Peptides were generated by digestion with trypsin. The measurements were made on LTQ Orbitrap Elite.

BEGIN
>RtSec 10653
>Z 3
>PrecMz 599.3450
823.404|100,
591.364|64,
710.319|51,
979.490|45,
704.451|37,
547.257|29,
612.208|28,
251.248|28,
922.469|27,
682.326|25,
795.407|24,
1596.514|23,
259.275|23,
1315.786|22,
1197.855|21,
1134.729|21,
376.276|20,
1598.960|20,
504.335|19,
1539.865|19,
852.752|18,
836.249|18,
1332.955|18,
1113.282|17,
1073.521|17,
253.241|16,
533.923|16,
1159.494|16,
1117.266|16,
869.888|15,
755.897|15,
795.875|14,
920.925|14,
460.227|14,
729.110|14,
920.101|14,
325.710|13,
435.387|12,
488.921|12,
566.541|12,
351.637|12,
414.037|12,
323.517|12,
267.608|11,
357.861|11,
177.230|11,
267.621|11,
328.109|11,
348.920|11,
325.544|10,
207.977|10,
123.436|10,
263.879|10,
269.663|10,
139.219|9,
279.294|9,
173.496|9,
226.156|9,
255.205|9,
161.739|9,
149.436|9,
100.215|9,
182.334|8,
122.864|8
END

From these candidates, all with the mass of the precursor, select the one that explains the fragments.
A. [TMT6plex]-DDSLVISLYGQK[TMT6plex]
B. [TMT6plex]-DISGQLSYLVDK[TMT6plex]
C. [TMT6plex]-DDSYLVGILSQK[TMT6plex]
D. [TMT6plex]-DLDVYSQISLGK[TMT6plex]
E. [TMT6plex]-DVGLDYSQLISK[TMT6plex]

C: [TMT6plex]-DDSYLVGILSQK[TMT6plex]. A count of matched b and y ions gives 4 for A, 1 for B, 10 for C, 2 for D and 2 for E.

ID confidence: 99%
Identified fragments: 376.28: y1+; 460.23: b2+; 504.34: y2+; 547.26: b3+; 591.36: y3+; 682.33: a4+; 704.45: y4+; 710.32: b4+; 795.41: a5+; 823.40: b5+; 922.47: b6+; 979.49: b7+